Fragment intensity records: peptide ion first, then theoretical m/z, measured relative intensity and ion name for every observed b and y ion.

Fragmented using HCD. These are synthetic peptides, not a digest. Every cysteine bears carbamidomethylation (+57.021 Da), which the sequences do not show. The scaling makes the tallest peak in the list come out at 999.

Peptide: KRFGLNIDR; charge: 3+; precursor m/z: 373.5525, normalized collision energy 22
mz 834.447 intens 20 "y7", mz 716.420 intens 110 "b6", mz 687.378 intens 30 "y6", mz 630.357 intens 50 "y5", mz 602.377 intens 260 "b5", mz 517.273 intens 949 "y4"
mz 495.778 intens 390 "y8^2", mz 489.293 intens 70 "b4", mz 472.769 intens 120 "b8^2", mz 417.727 intens 40 "y7^2", mz 415.256 intens 60 "b7^2", mz 403.230 intens 999 "y3"
mz 358.714 intens 90 "b6^2", mz 315.682 intens 30 "y5^2", mz 301.692 intens 240 "b5^2", mz 290.146 intens 689 "y2", mz 285.203 intens 20 "b2", mz 259.140 intens 140 "y4^2"
mz 245.150 intens 10 "b4^2", mz 202.119 intens 90 "y3^2", mz 175.119 intens 240 "y1", mz 143.105 intens 10 "b2^2"

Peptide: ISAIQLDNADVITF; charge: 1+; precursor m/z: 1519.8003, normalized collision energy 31
mz 1140.589 intens 410 "b11", mz 1041.521 intens 549 "b10", mz 926.494 intens 430 "b9", mz 855.457 intens 220 "b8", mz 741.414 intens 410 "b7", mz 626.387 intens 360 "b6"
mz 513.303 intens 999 "b5", mz 385.245 intens 330 "b4", mz 272.160 intens 599 "b3"

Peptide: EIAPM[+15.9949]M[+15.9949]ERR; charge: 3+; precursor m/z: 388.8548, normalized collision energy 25
mz 518.257 intens 20 "y8^2", mz 461.715 intens 629 "y7^2", mz 426.197 intens 999 "y6^2", mz 377.670 intens 70 "y5^2", mz 331.220 intens 40 "y2", mz 304.153 intens 20 "y4^2"
mz 243.134 intens 30 "b2", mz 175.119 intens 20 "y1"

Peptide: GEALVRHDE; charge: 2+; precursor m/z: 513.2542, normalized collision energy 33
mz 839.437 intens 999 "y7", mz 768.400 intens 689 "y6", mz 763.421 intens 190 "b7", mz 655.316 intens 989 "y5", mz 626.362 intens 150 "b6", mz 556.247 intens 470 "y4"
mz 484.743 intens 180 "y8^2", mz 439.728 intens 120 "b8^2", mz 420.222 intens 519 "y7^2", mz 400.146 intens 210 "y3", mz 384.704 intens 210 "y6^2", mz 263.087 intens 170 "y2"
mz 258.108 intens 779 "b3", mz 187.071 intens 879 "b2"